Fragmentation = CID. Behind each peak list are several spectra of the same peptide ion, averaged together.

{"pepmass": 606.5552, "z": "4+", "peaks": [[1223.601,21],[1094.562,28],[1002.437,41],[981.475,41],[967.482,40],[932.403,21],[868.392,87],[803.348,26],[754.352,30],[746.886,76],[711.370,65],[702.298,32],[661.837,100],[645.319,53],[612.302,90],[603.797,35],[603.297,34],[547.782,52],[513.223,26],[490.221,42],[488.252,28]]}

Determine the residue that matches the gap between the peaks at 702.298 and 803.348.
Taking the difference yields 101.050, in agreement with threonine (T), residue mass 101.048.

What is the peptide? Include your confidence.
AVGDFPDTQAVVELINEHFGHK [very high, 99%]

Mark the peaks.
488.252 → y4
754.352 → y6
868.392 → y7
981.475 → y8
1094.562 → y9
547.782 → y9++
1223.601 → y10
612.302 → y10++
661.837 → y11++
711.370 → y12++
746.886 → y13++
967.482 → y17++
645.319 → y17+++
490.221 → b5
702.298 → b7
803.348 → b8
1002.437 → b10
603.297 → y10-H2O++
513.223 → internal PDTQA
603.797 → y10-H2O++ M+1

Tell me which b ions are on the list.
b5, b7, b8 and b10.